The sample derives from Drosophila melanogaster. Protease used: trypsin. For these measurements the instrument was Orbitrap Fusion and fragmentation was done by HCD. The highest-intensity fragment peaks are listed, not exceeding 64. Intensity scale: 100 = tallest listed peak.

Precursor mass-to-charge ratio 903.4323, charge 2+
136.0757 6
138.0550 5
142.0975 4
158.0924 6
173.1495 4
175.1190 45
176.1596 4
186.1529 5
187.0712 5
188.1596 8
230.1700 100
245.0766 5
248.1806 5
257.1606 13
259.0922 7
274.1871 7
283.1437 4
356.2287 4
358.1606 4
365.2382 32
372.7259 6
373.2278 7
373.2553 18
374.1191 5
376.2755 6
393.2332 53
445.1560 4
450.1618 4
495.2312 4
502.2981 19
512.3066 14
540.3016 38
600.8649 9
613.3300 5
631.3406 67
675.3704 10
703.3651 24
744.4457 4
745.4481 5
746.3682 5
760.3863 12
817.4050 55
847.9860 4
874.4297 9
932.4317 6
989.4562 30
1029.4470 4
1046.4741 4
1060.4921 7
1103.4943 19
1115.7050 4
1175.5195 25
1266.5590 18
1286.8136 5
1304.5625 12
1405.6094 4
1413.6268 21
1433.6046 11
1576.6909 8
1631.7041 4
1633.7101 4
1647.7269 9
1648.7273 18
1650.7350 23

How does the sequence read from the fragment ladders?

The precursor m/z of 903.4323 at charge 2+ translates to a neutral mass of 1804.850 Da.

We read the y series from the C-terminus, starting from water plus a proton (19.018):
y1 175.1190: +156.1012 = R
y2 274.1871: +99.0681 = V
y3 373.2553: +99.0682 = V
y4 502.2981: +129.0428 = E
y5 631.3406: +129.0425 = E
y6 746.3682: +115.0276 = D
y7 817.4050: +71.0368 = A
y8 932.4317: +115.0267 = D
y9 1046.4741: +114.0424 = N
y10 1103.4943: +57.0202 = G
y11 1266.5590: +163.0647 = Y
y12 1413.6268: +147.0678 = F
Beyond the last y ion, up to the whole peptide (MH+): 392.23 = Y with the terminal +229.16

Beginning at a proton (1.007), read the b ions from the N-terminus:
b1 393.2332: +392.2259 = Y with the terminal +229.16
b2 540.3016: +147.0684 = F
b3 703.3651: +163.0635 = Y
b4 760.3863: +57.0212 = G
b5 874.4297: +114.0434 = N
b6 989.4562: +115.0265 = D
b7 1060.4921: +71.0359 = A
b8 1175.5195: +115.0274 = D
b9 1304.5625: +129.0430 = E
b10 1433.6046: +129.0421 = E
Step from the last b ion to MH+ less water: 354.24 = a gap, not read here

matched_peptide = (+229.16)-YFYGNDADEEVVR; calculated_mass = 1804.847 Da.

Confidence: almost certain, 99%
Interpreted peaks: {"136.0757": "imm(Y)", "158.0924": "y1-NH3+", "175.1190": "y1+", "187.0712": "int. DA", "230.1700": "cleaved tag", "245.0766": "int. DE", "257.1606": "y2-NH3+", "259.0922": "int. EE", "274.1871": "y2+", "356.2287": "y3-NH3+", "358.1606": "int. EEV", "365.2382": "a1+", "373.2553": "y3+", "374.1191": "int. DEE", "393.2332": "b1+", "445.1560": "int. ADEE", "450.1618": "int. YGND", "502.2981": "y4+", "512.3066": "a2+", "540.3016": "b2+", "613.3300": "y5-H2O+", "631.3406": "y5+", "675.3704": "a3+", "703.3651": "b3+", "746.3682": "y6+", "760.3863": "b4+", "817.4050": "y7+", "874.4297": "b5+", "932.4317": "y8+", "989.4562": "b6+", "1029.4470": "y9-NH3+", "1046.4741": "y9+", "1060.4921": "b7+", "1103.4943": "y10+", "1175.5195": "b8+", "1266.5590": "y11+", "1304.5625": "b9+", "1405.6094": "a10+", "1413.6268": "y12+", "1433.6046": "b10+"}